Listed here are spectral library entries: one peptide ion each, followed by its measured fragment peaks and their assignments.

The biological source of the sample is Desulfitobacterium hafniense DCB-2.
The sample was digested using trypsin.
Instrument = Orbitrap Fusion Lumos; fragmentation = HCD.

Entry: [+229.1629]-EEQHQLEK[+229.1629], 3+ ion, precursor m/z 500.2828
101.071|0.14 (Imm-Q)
110.072|0.81 (Imm-H)
116.071|0.04
155.093|0.05
156.077|0.03
166.758|0.04
175.119|0.23
178.250|0.31
178.257|0.14
188.160|0.04
197.105|0.03
197.129|0.10
214.156|0.08
230.171|0.44 (cleaved tag)
249.099|0.05
266.125|0.06 (internal QH)
301.208|0.05
331.219|0.04 (a_1)
345.675|0.03
354.681|0.09
359.214|0.13 (b_1)
363.194|0.11
364.730|0.04 (y_4-H2O²⁺)
376.277|0.37 (y_1)
377.192|0.15 (b_4²⁺)
385.704|0.28
424.746|0.06
425.249|0.06
427.223|0.09
429.268|0.04
436.278|0.09
441.221|0.23 (b_5²⁺)
460.263|0.08 (a_2)
464.273|0.07
468.263|0.60
475.252|0.06
487.309|0.11 (y_2-H2O)
488.257|0.43 (b_2)
488.937|0.07
494.608|0.06 (parent-NH3³⁺)
494.941|0.16
505.284|0.14
505.320|0.53 (y_2)
510.629|0.04
547.309|0.09
588.321|0.32 (a_3)
616.316|1.00 (b_3)
618.366|0.05
618.404|0.68 (y_3)
662.343|0.04
662.847|0.04
664.346|0.06
725.380|0.19 (a_4)
728.452|0.06 (y_4-H2O)
729.438|0.19 (y_4-NH3)
746.464|0.17 (y_4)
753.375|0.26 (b_4)
761.404|0.10
777.391|0.07
781.397|0.06
864.404|0.03 (b_5-NH3)
996.717|0.03
1005.894|0.03
1112.896|0.03
Match confidence: very high